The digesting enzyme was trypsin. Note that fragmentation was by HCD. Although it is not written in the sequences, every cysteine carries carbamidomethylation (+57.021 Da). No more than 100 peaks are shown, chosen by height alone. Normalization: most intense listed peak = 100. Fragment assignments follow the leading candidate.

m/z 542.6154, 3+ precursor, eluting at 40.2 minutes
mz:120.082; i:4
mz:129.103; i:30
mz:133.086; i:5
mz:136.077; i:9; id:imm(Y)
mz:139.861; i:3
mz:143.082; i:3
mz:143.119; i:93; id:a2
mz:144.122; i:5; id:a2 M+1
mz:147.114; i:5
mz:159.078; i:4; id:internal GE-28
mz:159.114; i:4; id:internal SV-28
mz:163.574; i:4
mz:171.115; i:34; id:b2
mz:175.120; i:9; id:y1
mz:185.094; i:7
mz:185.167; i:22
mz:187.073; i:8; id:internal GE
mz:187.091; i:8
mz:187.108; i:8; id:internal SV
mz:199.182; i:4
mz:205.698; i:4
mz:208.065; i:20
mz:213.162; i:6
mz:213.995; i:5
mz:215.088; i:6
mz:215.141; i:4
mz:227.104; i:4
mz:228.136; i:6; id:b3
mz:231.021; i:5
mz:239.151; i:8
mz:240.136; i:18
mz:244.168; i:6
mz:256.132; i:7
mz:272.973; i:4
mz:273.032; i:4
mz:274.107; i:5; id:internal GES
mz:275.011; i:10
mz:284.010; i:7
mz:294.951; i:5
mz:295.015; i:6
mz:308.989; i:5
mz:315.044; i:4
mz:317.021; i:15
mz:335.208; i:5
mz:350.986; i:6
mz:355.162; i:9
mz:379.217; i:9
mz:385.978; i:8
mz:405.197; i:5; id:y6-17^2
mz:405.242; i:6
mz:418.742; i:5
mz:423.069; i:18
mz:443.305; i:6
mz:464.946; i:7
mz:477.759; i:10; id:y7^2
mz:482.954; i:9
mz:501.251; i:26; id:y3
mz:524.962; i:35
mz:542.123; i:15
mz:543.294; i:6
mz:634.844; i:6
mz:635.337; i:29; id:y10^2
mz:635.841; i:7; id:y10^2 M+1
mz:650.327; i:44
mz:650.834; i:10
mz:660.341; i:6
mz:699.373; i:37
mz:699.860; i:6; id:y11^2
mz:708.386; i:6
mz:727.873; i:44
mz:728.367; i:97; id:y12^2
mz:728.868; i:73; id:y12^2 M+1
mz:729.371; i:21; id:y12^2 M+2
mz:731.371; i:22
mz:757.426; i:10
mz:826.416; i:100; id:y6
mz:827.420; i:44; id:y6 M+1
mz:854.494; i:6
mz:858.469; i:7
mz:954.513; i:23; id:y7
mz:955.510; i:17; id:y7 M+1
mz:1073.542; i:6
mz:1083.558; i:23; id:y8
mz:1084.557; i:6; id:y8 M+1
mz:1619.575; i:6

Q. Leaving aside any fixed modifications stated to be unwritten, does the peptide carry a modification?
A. Yes; deamidation on Q7.

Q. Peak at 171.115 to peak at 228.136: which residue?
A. Subtraction gives 57.021, which matches the residue mass of glycine (G) (57.021).

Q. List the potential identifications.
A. AVGESVQ[Deamidated]KPLDYYR - 0.99

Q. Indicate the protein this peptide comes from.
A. UDP-glucose 4-epimerase (GALE, Q14376), residues 93 to 106.

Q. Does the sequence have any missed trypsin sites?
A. No.

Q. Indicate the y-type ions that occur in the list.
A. y1, y3, y6, y7, y8, y10, y11 and y12.